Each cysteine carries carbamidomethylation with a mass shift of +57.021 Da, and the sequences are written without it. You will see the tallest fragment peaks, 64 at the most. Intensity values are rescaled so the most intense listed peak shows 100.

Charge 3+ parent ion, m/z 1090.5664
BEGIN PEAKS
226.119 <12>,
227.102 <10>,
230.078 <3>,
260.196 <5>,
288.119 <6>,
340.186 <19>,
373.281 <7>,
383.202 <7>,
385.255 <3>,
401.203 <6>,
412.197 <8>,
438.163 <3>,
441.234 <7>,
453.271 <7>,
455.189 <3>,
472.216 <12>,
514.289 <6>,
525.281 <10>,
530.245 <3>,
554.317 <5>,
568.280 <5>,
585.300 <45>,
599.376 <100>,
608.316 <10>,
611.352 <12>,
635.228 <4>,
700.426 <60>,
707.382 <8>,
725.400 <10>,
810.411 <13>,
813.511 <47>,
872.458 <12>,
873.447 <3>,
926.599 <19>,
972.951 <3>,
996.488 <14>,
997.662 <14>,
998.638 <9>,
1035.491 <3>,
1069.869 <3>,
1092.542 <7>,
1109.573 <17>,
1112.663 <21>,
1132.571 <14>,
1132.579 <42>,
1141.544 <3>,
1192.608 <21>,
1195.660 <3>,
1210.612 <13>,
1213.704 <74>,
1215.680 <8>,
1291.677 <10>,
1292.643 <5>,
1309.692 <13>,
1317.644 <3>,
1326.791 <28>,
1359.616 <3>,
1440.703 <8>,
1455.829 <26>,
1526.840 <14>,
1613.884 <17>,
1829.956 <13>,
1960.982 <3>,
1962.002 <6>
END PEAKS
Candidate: DNNKLPQWLTVMSESAEITDALLTPELIK
Estimated confidence: confident
Alternative assignments: n/a
Calculated monoisotopic mass: 3268.6901 Da | Precursor mass error: -3.9 ppm | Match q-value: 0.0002 | From protein: Uncharacterized protein (SMACR_05372, A0A8S8ZPP8) | Location: 273-301 | Taxon: Sordaria macrospora | Precursor neutral mass: 3268.677 Da | Residues whose order the peaks leave open: D1-N2, N3-K4, P6-Q7, S13-E14, S15-A16, D20-A21, P25-E26, I28-K29
Marked peaks:
260.196 y2 +IK
373.281 y3 +L
599.376 y5 +PE
700.426 y6 +T
813.511 y7 +L
926.599 y8 +L
1112.663 y10 +DA
1213.704 y11 +T
1326.791 y12 +I
1455.829 y13 +E
1613.884 y15 +SA
1829.956 y17 +SE
230.078 b2 +DN
472.216 b4 +NK
585.300 b5 +L
810.411 b7 +PQ
996.488 b8 +W
1109.573 b9 +L
1210.612 b10 +T
1309.692 b11 +V
455.189 b4-NH3
568.280 b5-NH3
1092.542 b9-NH3
1192.608 b10-H2O
1291.677 b11-H2O
226.119 internal-PQ
227.102 internal-PE
288.119 internal-ESA
340.186 internal-PEL
401.203 internal-SAEI
412.197 internal-PQW
441.234 internal-LTPE
453.271 internal-PELI
525.281 internal-LPQW
725.400 internal-PQWLTV

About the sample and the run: The sample comes from Sordaria macrospora. Recorded for this sample: material: mycelium; medium: biomalt maize medium (BMM), liquid; time: 3 days growth; extract: anti-TagRFP-T pulldown, in-gel tryptic digest. Peptides were produced with trypsin as the protease. MS/MS acquired on Q Exactive HF. Multiply charged fragments may be listed at their singly charged m/z, since the data were charge-deconvoluted.